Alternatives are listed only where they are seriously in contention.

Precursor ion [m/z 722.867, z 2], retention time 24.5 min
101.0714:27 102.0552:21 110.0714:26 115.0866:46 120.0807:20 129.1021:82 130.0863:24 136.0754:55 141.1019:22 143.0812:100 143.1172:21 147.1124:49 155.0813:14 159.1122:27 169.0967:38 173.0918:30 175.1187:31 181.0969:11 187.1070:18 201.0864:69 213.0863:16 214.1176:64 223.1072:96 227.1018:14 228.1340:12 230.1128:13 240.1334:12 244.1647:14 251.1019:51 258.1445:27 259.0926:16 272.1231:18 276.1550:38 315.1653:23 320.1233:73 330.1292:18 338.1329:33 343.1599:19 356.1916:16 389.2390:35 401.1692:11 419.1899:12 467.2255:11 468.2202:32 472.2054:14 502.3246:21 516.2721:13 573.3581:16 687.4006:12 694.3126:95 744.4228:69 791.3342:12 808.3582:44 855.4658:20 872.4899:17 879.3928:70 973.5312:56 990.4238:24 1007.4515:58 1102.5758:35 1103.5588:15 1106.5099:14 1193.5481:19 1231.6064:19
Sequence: AAAEETQGNALIEK
Match confidence: 99%
PTMs: none
Elemental formula: C60H101N17O24
Monoisotopic mass: 1443.7205 Da
Intensity explained: 44%
Bonds covered: 12 of 13
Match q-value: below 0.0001
Protein match: Uncharacterized protein (PTTT1_LOCUS5107, A0A8J9X1C6)
Protein's organism: Phaeodactylum tricornutum
Stretches of unproven order: none
Assigned peaks: 101.0714 Q immonium, 102.0552 E immonium, 115.0866 a(2), 129.1021 y(1)-H2O, 130.0863 y(1)-NH3, 143.0812 b(2), 147.1124 y(1), 214.1176 b(3), 258.1445 y(2)-H2O, 272.1231 int AAE, 276.1550 y(2), 315.1653 a(4), 330.1292 int AEE, 343.1599 b(4), 356.1916 int GNAL, 389.2390 y(3), 401.1692 int AAEE, 472.2054 b(5), 502.3246 y(4), 573.3581 y(5), 687.4006 y(6), 744.4228 y(7), 855.4658 y(8)-NH3, 872.4899 y(8), 973.5312 y(9), 1102.5758 y(10), 1231.6064 y(11)

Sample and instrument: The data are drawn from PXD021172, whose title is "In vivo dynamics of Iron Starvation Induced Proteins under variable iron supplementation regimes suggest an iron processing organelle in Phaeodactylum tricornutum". Origin (species): Phaeodactylum tricornutum. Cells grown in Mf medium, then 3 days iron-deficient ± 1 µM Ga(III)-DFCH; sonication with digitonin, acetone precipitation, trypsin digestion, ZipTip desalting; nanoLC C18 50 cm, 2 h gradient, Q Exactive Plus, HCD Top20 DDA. Conditions of this sample: material: cells. The proteins underwent trypsin digestion. Spectrometer: Q Exactive Plus.